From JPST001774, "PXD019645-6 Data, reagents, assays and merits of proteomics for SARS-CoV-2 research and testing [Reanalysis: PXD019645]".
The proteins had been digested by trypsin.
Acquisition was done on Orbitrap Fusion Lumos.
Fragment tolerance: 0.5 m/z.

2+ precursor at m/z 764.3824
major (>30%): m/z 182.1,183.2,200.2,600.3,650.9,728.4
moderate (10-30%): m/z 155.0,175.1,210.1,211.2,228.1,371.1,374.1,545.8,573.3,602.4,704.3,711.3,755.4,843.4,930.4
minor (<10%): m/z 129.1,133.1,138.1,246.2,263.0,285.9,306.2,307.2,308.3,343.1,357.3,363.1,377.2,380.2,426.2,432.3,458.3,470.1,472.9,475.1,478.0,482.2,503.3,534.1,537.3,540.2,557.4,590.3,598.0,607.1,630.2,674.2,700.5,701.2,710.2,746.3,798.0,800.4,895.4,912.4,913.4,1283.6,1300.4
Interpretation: QVPIC[Carbamidomethyl]SDQPEAKR 99%
Mass error: -0.6 ppm; Backbone bonds with an ion: 11 of 12; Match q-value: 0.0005; Precursor neutral mass: 1526.750 Da; Residues whose order the peaks leave open: A11-K12
Annotated peaks:
y1	175.1
a2	200.2
b2-H2O	210.1
b2-NH3	211.2
b2	228.1
b3-H2O	307.2
y3-NH3	357.3
y3	374.1
y4	503.3
y9 2+	545.8
y5	600.3
y10 2+	602.4
y11 2+	650.9
y12 2+	700.5
y6-NH3	711.3
y6	728.4
p-H2O 2+	755.4
b7	800.4
y7	843.4
y8-H2O	912.4
y8	930.4
y11-NH3	1283.6